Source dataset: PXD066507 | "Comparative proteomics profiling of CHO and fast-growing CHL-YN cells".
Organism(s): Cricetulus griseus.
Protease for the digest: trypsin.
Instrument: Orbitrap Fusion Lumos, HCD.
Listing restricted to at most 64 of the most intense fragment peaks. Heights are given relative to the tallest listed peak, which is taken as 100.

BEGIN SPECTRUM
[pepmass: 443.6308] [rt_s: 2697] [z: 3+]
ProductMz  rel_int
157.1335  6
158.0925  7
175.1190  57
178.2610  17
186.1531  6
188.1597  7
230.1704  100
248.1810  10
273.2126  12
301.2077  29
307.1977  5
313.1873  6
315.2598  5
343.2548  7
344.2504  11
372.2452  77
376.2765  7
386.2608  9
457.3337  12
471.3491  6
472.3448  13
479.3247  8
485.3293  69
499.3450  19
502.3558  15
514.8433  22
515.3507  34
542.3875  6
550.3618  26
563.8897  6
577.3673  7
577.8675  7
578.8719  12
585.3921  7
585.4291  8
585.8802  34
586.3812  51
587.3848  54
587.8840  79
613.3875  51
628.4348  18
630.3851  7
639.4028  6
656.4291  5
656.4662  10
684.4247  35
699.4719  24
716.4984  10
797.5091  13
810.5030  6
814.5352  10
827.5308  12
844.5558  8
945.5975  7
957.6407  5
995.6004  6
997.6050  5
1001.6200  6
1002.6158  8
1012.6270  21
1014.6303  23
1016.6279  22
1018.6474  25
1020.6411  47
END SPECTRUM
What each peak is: 158.0925: y1-NH3; 175.1190: y1; 230.1704: cleaved tag; 273.2126: a1; 301.2077: b1; 313.1873: ALQ internal; 344.2504: a2; 372.2452: b2; 457.3337: a3; 471.3491: LK[TMT6plex] internal; 479.3247: y6²⁺; 485.3293: b3; 514.8433: y7²⁺; 515.3507: y2-NH3; 542.3875: ALK[TMT6plex] internal; 585.3921: a4; 613.3875: b4; 628.4348: y3-NH3; 656.4291: a5; 684.4247: b5; 699.4719: y4-NH3; 716.4984: y4; 797.5091: b6; 827.5308: y5-NH3; 844.5558: y5; 957.6407: y6
Suggested sequence: [TMT6plex]-AALQALK[TMT6plex]R
Chance of being right: 0.99
Runners-up: none found
Calculated monoisotopic mass: 1327.8705 Da
Precursor error: +0.0 ppm
Explained intensity: 51%
Backbone bonds with an ion: 7 of 7
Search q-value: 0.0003
Precursor neutral mass: 1327.871 Da